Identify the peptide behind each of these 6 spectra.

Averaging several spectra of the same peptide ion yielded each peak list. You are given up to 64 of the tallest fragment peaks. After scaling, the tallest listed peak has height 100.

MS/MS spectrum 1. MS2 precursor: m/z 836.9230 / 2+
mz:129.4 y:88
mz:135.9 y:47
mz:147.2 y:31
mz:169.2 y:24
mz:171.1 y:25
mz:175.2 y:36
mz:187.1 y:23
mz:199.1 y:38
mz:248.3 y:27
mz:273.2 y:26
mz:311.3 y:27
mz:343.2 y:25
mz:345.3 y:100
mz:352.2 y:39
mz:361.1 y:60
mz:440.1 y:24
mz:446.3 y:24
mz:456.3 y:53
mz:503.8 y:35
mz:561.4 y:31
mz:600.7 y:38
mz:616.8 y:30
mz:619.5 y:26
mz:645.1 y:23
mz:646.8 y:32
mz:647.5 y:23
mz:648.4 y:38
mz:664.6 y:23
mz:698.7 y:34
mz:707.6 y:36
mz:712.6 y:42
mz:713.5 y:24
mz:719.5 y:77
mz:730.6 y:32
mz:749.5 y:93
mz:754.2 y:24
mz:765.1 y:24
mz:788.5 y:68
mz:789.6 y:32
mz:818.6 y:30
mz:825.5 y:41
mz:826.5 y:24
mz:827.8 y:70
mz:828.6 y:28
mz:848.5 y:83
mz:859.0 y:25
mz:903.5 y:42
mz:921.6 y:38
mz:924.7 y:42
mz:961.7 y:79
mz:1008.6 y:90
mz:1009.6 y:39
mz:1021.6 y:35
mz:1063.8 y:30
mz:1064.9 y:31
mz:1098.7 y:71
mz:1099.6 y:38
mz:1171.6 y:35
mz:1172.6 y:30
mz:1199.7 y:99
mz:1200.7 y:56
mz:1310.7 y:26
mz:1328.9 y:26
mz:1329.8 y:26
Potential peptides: {"GSDTITHLVTSSEPTK": 0.99}
Explained peaks:
mz:129.4 y:88 ion:?
mz:135.9 y:47 ion:?
mz:147.2 y:31 ion:y1
mz:169.2 y:24 ion:?
mz:171.1 y:25 ion:?
mz:175.2 y:36 ion:?
mz:187.1 y:23 ion:?
mz:199.1 y:38 ion:?
mz:248.3 y:27 ion:y2
mz:273.2 y:26 ion:?
mz:311.3 y:27 ion:?
mz:343.2 y:25 ion:b4-H2O
mz:345.3 y:100 ion:y3
mz:352.2 y:39 ion:?
mz:361.1 y:60 ion:b4
mz:440.1 y:24 ion:?
mz:446.3 y:24 ion:a5
mz:456.3 y:53 ion:b5-H2O
mz:503.8 y:35 ion:?
mz:561.4 y:31 ion:y5
mz:600.7 y:38 ion:y11(2+) or b12(2+)
mz:616.8 y:30 ion:?
mz:619.5 y:26 ion:?
mz:645.1 y:23 ion:?
mz:646.8 y:32 ion:?
mz:647.5 y:23 ion:?
mz:648.4 y:38 ion:y6
mz:664.6 y:23 ion:?
mz:698.7 y:34 ion:?
mz:707.6 y:36 ion:y13(2+)
mz:712.6 y:42 ion:b7
mz:713.5 y:24 ion:b7 13C
mz:719.5 y:77 ion:?
mz:730.6 y:32 ion:?
mz:749.5 y:93 ion:y7
mz:754.2 y:24 ion:?
mz:765.1 y:24 ion:y14(2+)
mz:788.5 y:68 ion:?
mz:789.6 y:32 ion:?
mz:818.6 y:30 ion:?
mz:825.5 y:41 ion:b8
mz:826.5 y:24 ion:b8 13C
mz:827.8 y:70 ion:precursor-H2O(2+)
mz:828.6 y:28 ion:?
mz:848.5 y:83 ion:y8
mz:859.0 y:25 ion:?
mz:903.5 y:42 ion:?
mz:921.6 y:38 ion:?
mz:924.7 y:42 ion:b9
mz:961.7 y:79 ion:y9
mz:1008.6 y:90 ion:?
mz:1009.6 y:39 ion:?
mz:1021.6 y:35 ion:?
mz:1063.8 y:30 ion:?
mz:1064.9 y:31 ion:?
mz:1098.7 y:71 ion:y10
mz:1099.6 y:38 ion:y10 13C
mz:1171.6 y:35 ion:?
mz:1172.6 y:30 ion:?
mz:1199.7 y:99 ion:y11
mz:1200.7 y:56 ion:y11 13C
mz:1310.7 y:26 ion:b13-H2O
mz:1328.9 y:26 ion:b13
mz:1329.8 y:26 ion:b13 13C

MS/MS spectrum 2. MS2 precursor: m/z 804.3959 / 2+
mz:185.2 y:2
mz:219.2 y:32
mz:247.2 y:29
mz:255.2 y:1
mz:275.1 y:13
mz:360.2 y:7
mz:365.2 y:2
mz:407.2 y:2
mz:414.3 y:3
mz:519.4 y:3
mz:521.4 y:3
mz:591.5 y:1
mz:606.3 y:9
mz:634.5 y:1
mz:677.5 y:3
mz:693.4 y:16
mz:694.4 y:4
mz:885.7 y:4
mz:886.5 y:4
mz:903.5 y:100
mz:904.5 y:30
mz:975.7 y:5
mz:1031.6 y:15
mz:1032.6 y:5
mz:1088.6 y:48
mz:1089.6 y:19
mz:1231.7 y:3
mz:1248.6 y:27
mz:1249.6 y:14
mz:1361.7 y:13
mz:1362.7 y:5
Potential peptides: {"FVLC[Carbamidomethyl]GGAPLSSDTQR": 0.99}
Explained peaks:
mz:185.2 y:2 ion:?
mz:219.2 y:32 ion:a2
mz:247.2 y:29 ion:b2
mz:255.2 y:1 ion:?
mz:275.1 y:13 ion:?
mz:360.2 y:7 ion:b3
mz:365.2 y:2 ion:?
mz:407.2 y:2 ion:?
mz:414.3 y:3 ion:?
mz:519.4 y:3 ion:y4
mz:521.4 y:3 ion:?
mz:591.5 y:1 ion:?
mz:606.3 y:9 ion:y5
mz:634.5 y:1 ion:b6
mz:677.5 y:3 ion:a7
mz:693.4 y:16 ion:y6
mz:694.4 y:4 ion:y6 13C
mz:885.7 y:4 ion:y8-H2O
mz:886.5 y:4 ion:?
mz:903.5 y:100 ion:y8
mz:904.5 y:30 ion:y8 13C
mz:975.7 y:5 ion:?
mz:1031.6 y:15 ion:y10
mz:1032.6 y:5 ion:y10 13C
mz:1088.6 y:48 ion:y11
mz:1089.6 y:19 ion:?
mz:1231.7 y:3 ion:y12-NH3
mz:1248.6 y:27 ion:y12
mz:1249.6 y:14 ion:y12 13C
mz:1361.7 y:13 ion:y13
mz:1362.7 y:5 ion:y13 13C

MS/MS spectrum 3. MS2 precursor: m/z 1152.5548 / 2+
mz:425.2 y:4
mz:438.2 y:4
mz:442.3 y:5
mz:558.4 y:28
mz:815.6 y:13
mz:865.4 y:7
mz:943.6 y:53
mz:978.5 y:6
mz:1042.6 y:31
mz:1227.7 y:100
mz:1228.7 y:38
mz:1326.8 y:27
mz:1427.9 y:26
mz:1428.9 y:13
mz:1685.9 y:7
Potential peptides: {"IDENM[Oxidation]EETVANVEGAQGQLLK": 0.90}
Explained peaks:
mz:425.2 y:4 ion:?
mz:438.2 y:4 ion:?
mz:442.3 y:5 ion:?
mz:558.4 y:28 ion:y5
mz:815.6 y:13 ion:?
mz:865.4 y:7 ion:?
mz:943.6 y:53 ion:y9
mz:978.5 y:6 ion:b8
mz:1042.6 y:31 ion:y10
mz:1227.7 y:100 ion:y12
mz:1228.7 y:38 ion:y12 13C
mz:1326.8 y:27 ion:y13
mz:1427.9 y:26 ion:y14
mz:1428.9 y:13 ion:y14 13C
mz:1685.9 y:7 ion:y16

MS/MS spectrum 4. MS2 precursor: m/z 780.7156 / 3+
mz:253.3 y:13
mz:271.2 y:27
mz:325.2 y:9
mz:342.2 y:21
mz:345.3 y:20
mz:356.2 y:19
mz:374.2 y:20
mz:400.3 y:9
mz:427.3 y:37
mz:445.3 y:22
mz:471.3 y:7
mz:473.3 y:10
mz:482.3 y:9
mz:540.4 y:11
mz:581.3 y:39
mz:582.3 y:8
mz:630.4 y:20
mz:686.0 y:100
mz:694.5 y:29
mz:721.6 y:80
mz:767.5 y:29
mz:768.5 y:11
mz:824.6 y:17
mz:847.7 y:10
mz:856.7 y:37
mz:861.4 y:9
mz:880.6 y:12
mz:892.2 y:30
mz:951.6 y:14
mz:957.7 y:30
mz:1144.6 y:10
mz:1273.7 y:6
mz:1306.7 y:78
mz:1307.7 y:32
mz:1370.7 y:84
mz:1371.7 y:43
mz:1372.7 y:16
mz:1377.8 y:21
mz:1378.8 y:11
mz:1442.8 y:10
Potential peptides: {"IALEMAGNVAPEEALHIGDSM[Oxidation]R": 0.90}
Explained peaks:
mz:253.3 y:13 ion:?
mz:271.2 y:27 ion:?
mz:325.2 y:9 ion:?
mz:342.2 y:21 ion:?
mz:345.3 y:20 ion:?
mz:356.2 y:19 ion:?
mz:374.2 y:20 ion:?
mz:400.3 y:9 ion:?
mz:427.3 y:37 ion:b4
mz:445.3 y:22 ion:?
mz:471.3 y:7 ion:?
mz:473.3 y:10 ion:?
mz:482.3 y:9 ion:?
mz:540.4 y:11 ion:b5-H2O
mz:581.3 y:39 ion:y5
mz:582.3 y:8 ion:y5 13C
mz:630.4 y:20 ion:?
mz:686.0 y:100 ion:y12(2+)
mz:694.5 y:29 ion:y6
mz:721.6 y:80 ion:y13(2+)
mz:767.5 y:29 ion:?
mz:768.5 y:11 ion:?
mz:824.6 y:17 ion:?
mz:847.7 y:10 ion:y16-H2O(2+)
mz:856.7 y:37 ion:y16(2+)
mz:861.4 y:9 ion:?
mz:880.6 y:12 ion:b17(2+)
mz:892.2 y:30 ion:y17(2+)
mz:951.6 y:14 ion:?
mz:957.7 y:30 ion:y18(2+) or b19-H2O(2+)
mz:1144.6 y:10 ion:y10
mz:1273.7 y:6 ion:y11
mz:1306.7 y:78 ion:?
mz:1307.7 y:32 ion:?
mz:1370.7 y:84 ion:y12
mz:1371.7 y:43 ion:y12 13C
mz:1372.7 y:16 ion:?
mz:1377.8 y:21 ion:?
mz:1378.8 y:11 ion:?
mz:1442.8 y:10 ion:?

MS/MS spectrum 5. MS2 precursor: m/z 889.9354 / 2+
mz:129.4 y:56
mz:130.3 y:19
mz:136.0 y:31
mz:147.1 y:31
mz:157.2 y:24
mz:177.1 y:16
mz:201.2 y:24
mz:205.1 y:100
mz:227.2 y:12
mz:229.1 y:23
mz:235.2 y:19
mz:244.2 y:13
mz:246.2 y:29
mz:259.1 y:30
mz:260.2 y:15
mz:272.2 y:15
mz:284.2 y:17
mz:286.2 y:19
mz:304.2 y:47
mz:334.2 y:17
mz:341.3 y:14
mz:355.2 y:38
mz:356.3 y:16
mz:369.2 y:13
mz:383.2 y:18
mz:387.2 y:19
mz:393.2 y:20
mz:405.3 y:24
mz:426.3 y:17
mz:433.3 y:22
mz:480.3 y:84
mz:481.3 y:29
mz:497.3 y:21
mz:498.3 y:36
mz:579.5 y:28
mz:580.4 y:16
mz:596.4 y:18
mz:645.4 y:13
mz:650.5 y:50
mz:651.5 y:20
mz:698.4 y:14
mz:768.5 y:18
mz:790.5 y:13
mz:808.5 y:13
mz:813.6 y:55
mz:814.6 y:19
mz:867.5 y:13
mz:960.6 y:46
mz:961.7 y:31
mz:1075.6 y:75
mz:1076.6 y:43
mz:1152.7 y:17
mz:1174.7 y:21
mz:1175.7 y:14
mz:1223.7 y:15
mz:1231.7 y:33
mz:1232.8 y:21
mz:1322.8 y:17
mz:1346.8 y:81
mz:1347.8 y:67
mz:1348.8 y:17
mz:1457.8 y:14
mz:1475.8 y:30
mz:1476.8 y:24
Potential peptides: {"FGVEN[Deamidated]GVDFYAVSFVK": 0.99}
Explained peaks:
mz:129.4 y:56 ion:?
mz:130.3 y:19 ion:?
mz:136.0 y:31 ion:?
mz:147.1 y:31 ion:y1
mz:157.2 y:24 ion:?
mz:177.1 y:16 ion:a2
mz:201.2 y:24 ion:?
mz:205.1 y:100 ion:b2
mz:227.2 y:12 ion:?
mz:229.1 y:23 ion:?
mz:235.2 y:19 ion:?
mz:244.2 y:13 ion:?
mz:246.2 y:29 ion:y2
mz:259.1 y:30 ion:?
mz:260.2 y:15 ion:?
mz:272.2 y:15 ion:?
mz:284.2 y:17 ion:?
mz:286.2 y:19 ion:b3-H2O
mz:304.2 y:47 ion:b3
mz:334.2 y:17 ion:?
mz:341.3 y:14 ion:?
mz:355.2 y:38 ion:?
mz:356.3 y:16 ion:?
mz:369.2 y:13 ion:?
mz:383.2 y:18 ion:?
mz:387.2 y:19 ion:?
mz:393.2 y:20 ion:y3
mz:405.3 y:24 ion:a4
mz:426.3 y:17 ion:?
mz:433.3 y:22 ion:b4
mz:480.3 y:84 ion:y4
mz:481.3 y:29 ion:y4 13C
mz:497.3 y:21 ion:?
mz:498.3 y:36 ion:?
mz:579.5 y:28 ion:y5
mz:580.4 y:16 ion:?
mz:596.4 y:18 ion:?
mz:645.4 y:13 ion:?
mz:650.5 y:50 ion:y6
mz:651.5 y:20 ion:y6 13C
mz:698.4 y:14 ion:?
mz:768.5 y:18 ion:?
mz:790.5 y:13 ion:?
mz:808.5 y:13 ion:?
mz:813.6 y:55 ion:y7
mz:814.6 y:19 ion:y7 13C
mz:867.5 y:13 ion:?
mz:960.6 y:46 ion:y8
mz:961.7 y:31 ion:y8 13C
mz:1075.6 y:75 ion:y9
mz:1076.6 y:43 ion:y9 13C
mz:1152.7 y:17 ion:?
mz:1174.7 y:21 ion:y10
mz:1175.7 y:14 ion:y10 13C
mz:1223.7 y:15 ion:?
mz:1231.7 y:33 ion:y11
mz:1232.8 y:21 ion:y11 13C
mz:1322.8 y:17 ion:?
mz:1346.8 y:81 ion:y12
mz:1347.8 y:67 ion:y12 13C
mz:1348.8 y:17 ion:?
mz:1457.8 y:14 ion:y13-H2O
mz:1475.8 y:30 ion:y13
mz:1476.8 y:24 ion:y13 13C

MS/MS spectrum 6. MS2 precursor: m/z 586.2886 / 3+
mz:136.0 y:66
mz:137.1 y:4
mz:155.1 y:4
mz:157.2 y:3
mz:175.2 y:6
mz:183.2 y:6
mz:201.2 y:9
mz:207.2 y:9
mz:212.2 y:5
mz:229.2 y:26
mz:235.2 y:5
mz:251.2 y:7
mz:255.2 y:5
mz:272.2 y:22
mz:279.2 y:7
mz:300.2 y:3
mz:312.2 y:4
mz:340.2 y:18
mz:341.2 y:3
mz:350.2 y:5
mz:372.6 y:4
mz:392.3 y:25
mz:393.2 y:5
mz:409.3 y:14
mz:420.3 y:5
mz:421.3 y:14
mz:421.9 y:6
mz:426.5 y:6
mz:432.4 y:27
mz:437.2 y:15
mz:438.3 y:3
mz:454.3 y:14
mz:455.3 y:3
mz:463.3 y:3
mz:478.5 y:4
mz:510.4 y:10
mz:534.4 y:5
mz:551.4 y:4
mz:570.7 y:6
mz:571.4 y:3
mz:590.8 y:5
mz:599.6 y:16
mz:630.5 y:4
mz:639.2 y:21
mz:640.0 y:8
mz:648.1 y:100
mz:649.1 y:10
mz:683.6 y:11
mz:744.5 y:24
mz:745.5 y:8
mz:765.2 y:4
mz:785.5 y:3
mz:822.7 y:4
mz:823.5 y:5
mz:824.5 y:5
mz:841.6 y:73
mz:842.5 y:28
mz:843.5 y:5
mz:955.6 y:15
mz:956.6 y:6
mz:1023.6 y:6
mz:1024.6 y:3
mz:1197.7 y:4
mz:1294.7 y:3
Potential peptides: {"IDYAPGGQNPPHTHPR": 0.99}
Explained peaks:
mz:136.0 y:66 ion:imm. Y
mz:137.1 y:4 ion:?
mz:155.1 y:4 ion:?
mz:157.2 y:3 ion:y1-H2O
mz:175.2 y:6 ion:y1
mz:183.2 y:6 ion:?
mz:201.2 y:9 ion:a2
mz:207.2 y:9 ion:?
mz:212.2 y:5 ion:?
mz:229.2 y:26 ion:b2
mz:235.2 y:5 ion:?
mz:251.2 y:7 ion:?
mz:255.2 y:5 ion:y2-NH3
mz:272.2 y:22 ion:y2
mz:279.2 y:7 ion:?
mz:300.2 y:3 ion:?
mz:312.2 y:4 ion:?
mz:340.2 y:18 ion:?
mz:341.2 y:3 ion:?
mz:350.2 y:5 ion:?
mz:372.6 y:4 ion:?
mz:392.3 y:25 ion:b3
mz:393.2 y:5 ion:b3 13C
mz:409.3 y:14 ion:y3
mz:420.3 y:5 ion:?
mz:421.3 y:14 ion:y7(2+)
mz:421.9 y:6 ion:?
mz:426.5 y:6 ion:?
mz:432.4 y:27 ion:y12(3+)
mz:437.2 y:15 ion:?
mz:438.3 y:3 ion:?
mz:454.3 y:14 ion:?
mz:455.3 y:3 ion:?
mz:463.3 y:3 ion:b4
mz:478.5 y:4 ion:y8(2+)
mz:510.4 y:10 ion:y4
mz:534.4 y:5 ion:?
mz:551.4 y:4 ion:?
mz:570.7 y:6 ion:?
mz:571.4 y:3 ion:?
mz:590.8 y:5 ion:?
mz:599.6 y:16 ion:y11(2+)
mz:630.5 y:4 ion:?
mz:639.2 y:21 ion:?
mz:640.0 y:8 ion:?
mz:648.1 y:100 ion:y12(2+)
mz:649.1 y:10 ion:?
mz:683.6 y:11 ion:y13(2+)
mz:744.5 y:24 ion:y6
mz:745.5 y:8 ion:y6 13C
mz:765.2 y:4 ion:y14(2+)
mz:785.5 y:3 ion:b8-NH3
mz:822.7 y:4 ion:y15(2+)
mz:823.5 y:5 ion:y7-H2O
mz:824.5 y:5 ion:y7-NH3
mz:841.6 y:73 ion:y7
mz:842.5 y:28 ion:y7 13C
mz:843.5 y:5 ion:?
mz:955.6 y:15 ion:y8
mz:956.6 y:6 ion:y8 13C
mz:1023.6 y:6 ion:?
mz:1024.6 y:3 ion:?
mz:1197.7 y:4 ion:y11
mz:1294.7 y:3 ion:y12

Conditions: Material from Zea mays was analysed. Precursor fragmentation: HCD. Fragment tolerance: 0.5 m/z.